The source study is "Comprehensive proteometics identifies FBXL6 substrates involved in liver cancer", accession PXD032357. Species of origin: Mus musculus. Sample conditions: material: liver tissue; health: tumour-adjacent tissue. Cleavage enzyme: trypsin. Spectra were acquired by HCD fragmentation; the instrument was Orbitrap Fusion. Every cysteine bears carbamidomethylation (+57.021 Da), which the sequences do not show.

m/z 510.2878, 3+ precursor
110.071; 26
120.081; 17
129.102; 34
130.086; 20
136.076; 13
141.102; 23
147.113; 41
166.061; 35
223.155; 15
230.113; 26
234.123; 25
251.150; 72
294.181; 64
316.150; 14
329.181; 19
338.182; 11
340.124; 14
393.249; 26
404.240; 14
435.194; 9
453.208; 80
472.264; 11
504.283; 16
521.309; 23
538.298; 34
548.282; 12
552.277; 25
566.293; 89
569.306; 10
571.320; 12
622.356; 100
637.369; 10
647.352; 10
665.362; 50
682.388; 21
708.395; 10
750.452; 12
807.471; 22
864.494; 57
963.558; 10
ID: IHSDIVK(gg)TQVFK
ID confidence: secure, 99%
Other possibilities: none in contention
PTMs: a diglycine remnant of ubiquitin on K7; Formula: C69H113N19O20; Calculated mass: 1527.8409 Da; Cleavages seen: 10 of 11; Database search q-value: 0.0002; Species: Mus musculus; Precursor neutral mass: 1527.842 Da; Residues whose order the peaks leave open: I1-H2
Fragment ions: 110.071 (imm(H)), 120.081 (imm(F)), 129.102 (y1-H2O), 130.086 (y1-NH3), 147.113 (y1), 223.155 (a2), 230.113 (internal-TQ), 251.150 (b2), 294.181 (y2), 316.150 (internal-SDI), 329.181 (internal-TQV), 338.182 (b3), 340.124 (internal-HSD), 393.249 (y3), 435.194 (b4-H2O), 453.208 (b4), 504.283 (precursor-H2O+++), 521.309 (y4), 538.298 (a5), 548.282 (b5-H2O), 566.293 (b5), 571.320 (internal-VK(gg)TQ), 622.356 (y5), 637.369 (a6), 647.352 (b6-H2O), 665.362 (b6), 864.494 (y6), 963.558 (y7)